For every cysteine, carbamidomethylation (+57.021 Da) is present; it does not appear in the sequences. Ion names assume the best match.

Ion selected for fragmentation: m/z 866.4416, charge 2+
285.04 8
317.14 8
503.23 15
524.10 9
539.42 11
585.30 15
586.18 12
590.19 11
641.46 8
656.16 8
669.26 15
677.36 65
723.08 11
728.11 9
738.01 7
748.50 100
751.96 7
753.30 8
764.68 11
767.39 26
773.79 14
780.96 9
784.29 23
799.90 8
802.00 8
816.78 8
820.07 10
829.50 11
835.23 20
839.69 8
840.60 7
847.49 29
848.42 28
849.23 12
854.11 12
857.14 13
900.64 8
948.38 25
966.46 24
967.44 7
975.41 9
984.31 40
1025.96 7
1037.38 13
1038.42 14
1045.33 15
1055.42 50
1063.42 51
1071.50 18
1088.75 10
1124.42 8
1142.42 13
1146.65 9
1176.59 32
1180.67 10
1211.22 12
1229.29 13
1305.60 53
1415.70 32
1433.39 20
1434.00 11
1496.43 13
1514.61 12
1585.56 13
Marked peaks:
317.14 → y3
503.23 → y5
590.19 → y6
641.46 → a6
669.26 → b6
677.36 → y7
748.50 → y8
767.39 → b7-NH3
773.79 → y15^2+
784.29 → b7
847.49 → y9
948.38 → y10
966.46 → b9-H2O
984.31 → b9
1037.38 → b10-H2O
1038.42 → b10-NH3
1045.33 → y11-H2O
1055.42 → b10
1063.42 → y11
1124.42 → b11-H2O
1142.42 → b11
1176.59 → y12
1305.60 → y13
1415.70 → b14
1433.39 → y14
1514.61 → b15
1585.56 → b16
Candidate: NALQELDTVASSGEVAK
Estimated confidence: very high, 99%
Other candidates: none
PTMs: none | Molecular formula: C72H122N20O29 | Monoisotopic mass: 1730.8687 Da | Precursor mass error: -0.0 ppm | Explained intensity: 65% | Bond coverage: 14 of 16 | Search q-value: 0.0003 | Protein: HECT-type E3 ubiquitin transferase (OsJ_35924, B9GCX0) | Measured neutral mass: 1730.869 Da | Order not fixed by the main ion series: N1-A2, G13-E14

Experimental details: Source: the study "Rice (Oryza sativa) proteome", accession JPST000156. Sample source (organism): Oryza sativa. Sample details: material: undifferentiated cultured cells; extract: tryptic digest. The protein sample was treated with trypsin for digestion. Run on LTQ Orbitrap. Expect fragment mass errors of up to 0.5 m/z.